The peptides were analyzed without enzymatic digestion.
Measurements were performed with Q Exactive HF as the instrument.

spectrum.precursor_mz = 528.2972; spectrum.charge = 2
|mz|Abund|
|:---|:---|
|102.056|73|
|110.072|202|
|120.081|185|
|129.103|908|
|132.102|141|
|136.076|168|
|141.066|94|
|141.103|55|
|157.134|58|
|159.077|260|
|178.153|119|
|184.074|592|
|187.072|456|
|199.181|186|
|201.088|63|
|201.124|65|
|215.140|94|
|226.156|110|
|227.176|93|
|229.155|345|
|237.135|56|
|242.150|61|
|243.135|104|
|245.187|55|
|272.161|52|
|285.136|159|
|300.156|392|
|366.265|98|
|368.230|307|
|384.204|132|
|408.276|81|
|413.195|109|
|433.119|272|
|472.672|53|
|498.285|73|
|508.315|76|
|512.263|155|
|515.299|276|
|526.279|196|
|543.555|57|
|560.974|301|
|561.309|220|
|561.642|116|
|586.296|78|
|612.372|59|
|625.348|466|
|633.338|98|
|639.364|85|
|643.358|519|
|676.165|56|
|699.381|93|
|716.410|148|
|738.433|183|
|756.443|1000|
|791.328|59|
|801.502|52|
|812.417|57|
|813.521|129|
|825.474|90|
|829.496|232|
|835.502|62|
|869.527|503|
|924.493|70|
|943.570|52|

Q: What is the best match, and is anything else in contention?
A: GEILQFHVI
Confidence: almost certain
Other candidates: n/a

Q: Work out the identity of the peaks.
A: 102.056 -> immonium E; 110.072 -> immonium H; 120.081 -> immonium F; 132.102 -> y1; 159.077 -> a2; 187.072 -> b2; 272.161 -> a3; 300.156 -> b3; 368.230 -> y3; 384.204 -> internal-FHV; 413.195 -> internal-QFH; 512.263 -> internal-QFHV; 515.299 -> y4; 526.279 -> internal-LQFH; 643.358 -> y5; 756.443 -> y6; 869.527 -> y7; 924.493 -> b8